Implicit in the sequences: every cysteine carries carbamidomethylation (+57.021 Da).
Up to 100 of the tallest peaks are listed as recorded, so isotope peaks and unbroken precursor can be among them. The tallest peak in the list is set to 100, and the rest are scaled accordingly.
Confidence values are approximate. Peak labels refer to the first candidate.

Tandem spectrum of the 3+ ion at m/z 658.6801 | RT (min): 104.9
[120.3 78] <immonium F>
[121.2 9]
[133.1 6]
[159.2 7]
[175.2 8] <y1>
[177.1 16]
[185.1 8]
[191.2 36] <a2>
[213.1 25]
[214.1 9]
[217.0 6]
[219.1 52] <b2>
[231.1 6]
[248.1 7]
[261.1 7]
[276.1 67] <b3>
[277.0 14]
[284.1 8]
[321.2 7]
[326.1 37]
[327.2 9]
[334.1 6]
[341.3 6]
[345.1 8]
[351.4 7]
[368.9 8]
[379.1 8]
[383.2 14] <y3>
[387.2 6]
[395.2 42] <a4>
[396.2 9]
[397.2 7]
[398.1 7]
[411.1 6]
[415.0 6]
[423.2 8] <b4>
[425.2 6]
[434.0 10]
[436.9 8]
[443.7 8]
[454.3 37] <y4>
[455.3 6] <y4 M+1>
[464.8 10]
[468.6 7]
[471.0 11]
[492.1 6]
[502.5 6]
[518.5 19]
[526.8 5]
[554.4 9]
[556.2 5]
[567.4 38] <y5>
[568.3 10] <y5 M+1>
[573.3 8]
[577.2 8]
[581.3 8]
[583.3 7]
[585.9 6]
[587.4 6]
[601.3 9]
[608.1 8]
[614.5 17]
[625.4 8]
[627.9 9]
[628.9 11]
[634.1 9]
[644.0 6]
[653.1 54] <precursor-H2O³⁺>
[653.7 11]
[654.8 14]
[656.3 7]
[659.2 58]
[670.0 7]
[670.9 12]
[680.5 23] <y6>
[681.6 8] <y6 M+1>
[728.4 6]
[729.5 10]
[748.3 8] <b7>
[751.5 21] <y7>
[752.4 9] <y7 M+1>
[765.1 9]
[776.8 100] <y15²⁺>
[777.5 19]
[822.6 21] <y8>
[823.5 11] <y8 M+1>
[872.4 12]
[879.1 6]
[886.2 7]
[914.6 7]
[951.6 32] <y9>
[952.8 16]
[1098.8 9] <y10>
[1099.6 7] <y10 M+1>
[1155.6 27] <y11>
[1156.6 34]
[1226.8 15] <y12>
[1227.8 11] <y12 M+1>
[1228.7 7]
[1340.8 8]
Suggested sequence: FAGFPDLAGFEAALLAHAR
Probability: 0.99
Modifications: none
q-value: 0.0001
Protein: Bifunctional glutamine synthetase adenylyltransferase/adenylyl-removing enzyme (glnE, B7KZ36)
Position in protein: 440-458

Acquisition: Biological source: Methylorubrum extorquens PA1. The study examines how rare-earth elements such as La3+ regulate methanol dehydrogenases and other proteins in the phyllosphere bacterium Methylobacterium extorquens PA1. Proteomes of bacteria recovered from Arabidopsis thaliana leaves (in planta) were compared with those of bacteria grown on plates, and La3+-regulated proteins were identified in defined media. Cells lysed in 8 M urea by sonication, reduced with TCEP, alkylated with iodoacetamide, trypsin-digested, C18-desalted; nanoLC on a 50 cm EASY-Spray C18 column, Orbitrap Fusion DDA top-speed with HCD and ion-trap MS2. Recorded for this sample: strain: PA1; material: bacterial cells; setting: in planta (Arabidopsis thaliana phyllosphere). The proteins underwent trypsin digestion. Mass spectrometer Orbitrap Fusion, fragmentation HCD. Fragment tolerance: 0.5 m/z.